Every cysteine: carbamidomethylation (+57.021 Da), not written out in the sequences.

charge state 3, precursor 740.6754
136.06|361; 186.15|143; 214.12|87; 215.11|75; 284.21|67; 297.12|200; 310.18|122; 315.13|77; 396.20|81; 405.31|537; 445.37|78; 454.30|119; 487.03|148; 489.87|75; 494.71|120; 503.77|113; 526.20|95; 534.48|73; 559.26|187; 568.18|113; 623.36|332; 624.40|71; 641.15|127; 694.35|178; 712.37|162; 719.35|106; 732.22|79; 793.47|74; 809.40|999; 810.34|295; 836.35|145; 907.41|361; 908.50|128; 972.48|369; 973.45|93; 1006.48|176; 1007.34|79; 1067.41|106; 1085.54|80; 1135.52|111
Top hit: GTYRADGDAVEIYPADSEYK
Reliability: 0.99
PTMs: none | Formula: C97H142N24O36 | Calculated mass: 2219.0019 Da | Mass error: +1.1 ppm | Share of listed intensity explained: 75% | Cleavages seen: 9 of 19 | Source protein: Excinuclease ABC subunit UvrB (uvrB, A0A7Y7QYT3) | Protein positions: 192-211 | Precursor neutral mass: 2219.004 Da
Ion assignments:
| m/z | ion |
|---|---|
| 136.06 | immonium Y |
| 310.18 | y2 |
| 405.31 | y7^2+ |
| 454.30 | b9^2+ |
| 487.03 | y8^2+ |
| 494.71 | b10-H2O^2+ |
| 503.77 | b10^2+ |
| 526.20 | y4 |
| 559.26 | b11-H2O^2+ |
| 568.18 | b11^2+ |
| 641.15 | y5 |
| 694.35 | y6-H2O |
| 712.37 | y6 |
| 809.40 | y7 |
| 810.34 | y7 iso1 |
| 836.35 | b8 or y15^2+ |
| 907.41 | b9 |
| 908.50 | b9 iso1 |
| 972.48 | y8 |
| 973.45 | y8 iso1 |
| 1006.48 | b10 |
| 1007.34 | b10 iso1 |
| 1085.54 | y9 |
| 1135.52 | b11 |

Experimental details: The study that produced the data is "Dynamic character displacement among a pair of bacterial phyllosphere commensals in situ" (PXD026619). Organisms in this study: Rhizobium sp. Leaf68 and Sphingomonas sp. Leaf257. The protein sample was treated with trypsin for digestion. For these measurements the instrument was Orbitrap Fusion and fragmentation was done by HCD. Fragment m/z values are accurate only to about 0.5.